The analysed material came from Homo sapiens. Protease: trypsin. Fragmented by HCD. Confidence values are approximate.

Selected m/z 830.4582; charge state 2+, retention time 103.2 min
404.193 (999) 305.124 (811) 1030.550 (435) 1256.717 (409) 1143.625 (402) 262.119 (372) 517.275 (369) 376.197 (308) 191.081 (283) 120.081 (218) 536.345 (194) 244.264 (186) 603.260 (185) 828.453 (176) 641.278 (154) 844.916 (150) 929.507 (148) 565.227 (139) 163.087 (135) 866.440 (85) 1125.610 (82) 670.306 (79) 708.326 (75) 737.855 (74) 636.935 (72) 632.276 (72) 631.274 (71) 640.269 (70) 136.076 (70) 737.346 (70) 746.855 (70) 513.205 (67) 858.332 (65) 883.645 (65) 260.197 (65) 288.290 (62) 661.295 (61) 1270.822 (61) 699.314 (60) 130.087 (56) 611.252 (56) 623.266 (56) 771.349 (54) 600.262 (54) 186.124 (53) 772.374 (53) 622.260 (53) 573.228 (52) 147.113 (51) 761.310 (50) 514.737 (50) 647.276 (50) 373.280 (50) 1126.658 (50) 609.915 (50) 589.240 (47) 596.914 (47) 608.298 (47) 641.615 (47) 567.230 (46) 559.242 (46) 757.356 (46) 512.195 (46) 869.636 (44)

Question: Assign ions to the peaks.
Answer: 120.081: F immonium, 130.087: y1-NH3, 136.076: Y immonium, 147.113: y1, 163.087: a1, 191.081: b1, 260.197: y2, 305.124: b2, 373.280: y3, 376.197: a3, 404.193: b3, 517.275: b4, 536.345: y4, 828.453: y6, 929.507: y7, 1030.550: y8, 1125.610: y9-H2O, 1143.625: y9, 1256.717: y10

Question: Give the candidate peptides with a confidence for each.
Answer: (carb)-FNVLLTTYEYIIK, near certain

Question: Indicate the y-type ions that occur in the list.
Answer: y1, y2, y3, y4, y6, y7, y8, y9 and y10.

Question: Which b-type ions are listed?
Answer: b1, b2, b3 and b4.

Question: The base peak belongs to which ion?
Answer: The identity of the m/z 404.193 peak is b3: the first 3 residues (FNV), charge 1+.